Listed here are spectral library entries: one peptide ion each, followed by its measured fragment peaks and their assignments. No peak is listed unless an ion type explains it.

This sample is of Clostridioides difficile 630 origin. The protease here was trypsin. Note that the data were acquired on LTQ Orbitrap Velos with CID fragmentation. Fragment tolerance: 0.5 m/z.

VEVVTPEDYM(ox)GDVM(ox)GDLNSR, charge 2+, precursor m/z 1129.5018
489.28 9 y4
510.30 6 b5-H2O
528.30 9 b5
661.26 11 y6
662.29 4 y6 iso1
808.38 15 y7
809.49 7 y7 iso1
856.91 7 y15-H2O^2
866.05 84 y15^2
907.44 19 y8
908.42 7 y8 iso1
916.54 80 y16^2
957.04 6 y17-H2O^2
965.88 17 y17^2
1015.59 23 y18^2
1022.54 4 y9
1032.53 5 b9
1079.55 21 y10
1080.49 11 y10 iso1
1179.53 7 b10
1226.53 10 y11
1227.57 5 y11 iso1
1351.56 6 b12
1389.52 19 y12
1390.59 12 y12 iso1
1450.75 8 b13
1451.67 7 b13 iso1
1504.64 14 y13
1505.63 6 y13 iso1
1597.64 5 b14
1598.78 4 b14 iso1
1633.74 5 y14
1712.75 4 y15-H2O
1713.68 5 y15-NH3
1730.64 100 y15
1731.64 70 y15 iso1
1769.84 8 b16
1831.69 30 y16
1832.77 22 y16 iso1
Conf.: 99%

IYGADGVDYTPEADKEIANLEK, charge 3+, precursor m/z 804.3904
679.18 9 y12^2
687.36 6 y6
766.77 16 y21^3
868.60 25 y15^2
918.23 7 y16^2
946.68 24 y17^2
1004.24 27 y18^2
1039.73 9 y19^2
1055.33 6 b10
1068.24 100 y20^2
1149.81 12 y21^2
Conf.: 99%

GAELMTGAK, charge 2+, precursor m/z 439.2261
147.06 3 y1
230.12 2 a3
258.06 15 b3
275.15 14 y3
371.18 29 b4
375.17 37 y7^2
376.21 28 y4
430.01 100 parent-H2O^2
502.26 16 b5
507.24 62 y5
508.21 2 y5 iso1
585.22 3 b6-H2O
603.31 10 b6
620.35 62 y6
621.42 4 y6 iso1
660.31 2 b7
713.42 13 b8-H2O
714.50 3 b8-H2O iso1
731.45 15 b8 or y7-H2O
749.39 48 y7
750.43 2 y7 iso1
Conf.: 99%

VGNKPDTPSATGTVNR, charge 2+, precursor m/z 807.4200
382.15 6 b4-NH3
399.19 6 b4
546.27 4 y5
611.31 15 b6
612.31 3 b6 iso1
647.42 4 y6
672.55 12 y13^2
712.39 9 b7
713.39 4 b7 iso1
718.38 3 y7
719.37 2 y7 iso1
729.57 5 y14^2
758.03 8 y15^2
781.45 2 a8
788.38 6 y8-NH3
798.58 29 parent-H2O^2
902.48 29 y9
903.45 11 y9 iso1
967.58 2 b10
1003.51 31 y10
1004.56 11 y10 iso1
1118.62 4 y11
1197.62 5 y12-H2O
1215.63 100 y12
1216.64 43 y12 iso1
Conf.: 90%

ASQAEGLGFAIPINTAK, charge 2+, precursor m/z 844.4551
625.44 5 y6-H2O
629.31 5 a7
639.35 7 b7-H2O
643.37 100 y6
644.36 29 y6 iso1
657.32 11 b7
658.36 3 b7 iso1
696.41 4 b8-H2O
697.41 5 b8-NH3
714.47 5 b8
715.49 3 b8 iso1
756.47 27 y7
757.46 9 y7 iso1
827.54 48 y8
828.53 12 y8 iso1
835.67 14 parent-H2O^2
861.42 9 b9
862.37 4 b9 iso1
914.37 8 b10-H2O
932.52 29 b10
933.51 10 b10 iso1
974.60 16 y9
975.64 8 y9 iso1
1027.54 15 b11-H2O
1028.64 11 b11-H2O iso1
1031.58 42 y10
1032.63 22 y10 iso1
1045.51 91 b11
1046.55 39 b11 iso1
1144.68 5 y11
1145.77 3 y11 iso1
1201.74 11 y12
1202.74 8 y12 iso1
1255.66 3 b13
1541.83 3 b16
Conf.: 99%